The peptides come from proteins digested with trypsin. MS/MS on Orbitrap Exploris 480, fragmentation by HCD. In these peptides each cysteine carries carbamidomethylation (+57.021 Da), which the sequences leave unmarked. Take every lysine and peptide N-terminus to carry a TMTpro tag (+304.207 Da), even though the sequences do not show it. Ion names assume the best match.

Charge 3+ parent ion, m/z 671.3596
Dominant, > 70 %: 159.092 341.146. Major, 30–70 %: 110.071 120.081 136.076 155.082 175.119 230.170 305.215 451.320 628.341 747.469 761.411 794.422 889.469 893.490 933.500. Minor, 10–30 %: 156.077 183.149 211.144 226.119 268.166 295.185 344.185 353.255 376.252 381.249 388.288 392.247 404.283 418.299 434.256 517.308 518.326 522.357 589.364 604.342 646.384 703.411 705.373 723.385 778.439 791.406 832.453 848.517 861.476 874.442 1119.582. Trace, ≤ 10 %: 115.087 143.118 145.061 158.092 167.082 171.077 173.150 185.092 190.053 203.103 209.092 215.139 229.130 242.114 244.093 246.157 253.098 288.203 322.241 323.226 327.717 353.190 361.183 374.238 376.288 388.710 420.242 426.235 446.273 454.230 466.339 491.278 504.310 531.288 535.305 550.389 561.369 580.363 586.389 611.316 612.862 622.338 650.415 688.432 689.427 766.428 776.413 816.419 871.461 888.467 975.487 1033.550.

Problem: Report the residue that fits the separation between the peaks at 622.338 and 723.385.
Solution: The match is threonine (T): gap 101.047, residue mass 101.048.

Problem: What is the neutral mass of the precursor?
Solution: 2011.057 Da, obtained as 3 × (m/z − 1.00728).

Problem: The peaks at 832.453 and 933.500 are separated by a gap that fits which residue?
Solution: They sit 101.047 apart, and that matches threonine (T) (residue mass 101.048).

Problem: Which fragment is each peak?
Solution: 175.119 y(1), 246.157 y(2), 446.273 y(4), 517.308 y(5), 604.342 y(6), 703.411 y(7), 832.453 y(8), 933.500 y(9), 1119.582 y(10), 434.256 b(1), 535.305 b(2), 622.338 b(3), 723.385 b(4), 794.422 b(5), 893.490 b(6), 158.092 y(1)-NH3, 229.130 y(2)-NH3, 705.373 b(4)-H2O, 776.413 b(5)-H2O, 766.428 a(5), 159.092 imm. W, 305.215 cleaved tag

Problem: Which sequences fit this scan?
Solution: ETSTAVWTEVSATVAR (confidence 0.99)

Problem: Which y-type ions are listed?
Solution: y1, y2, y4, y5, y6, y7, y8, y9 and y10.

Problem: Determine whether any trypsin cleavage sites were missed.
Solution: No, none.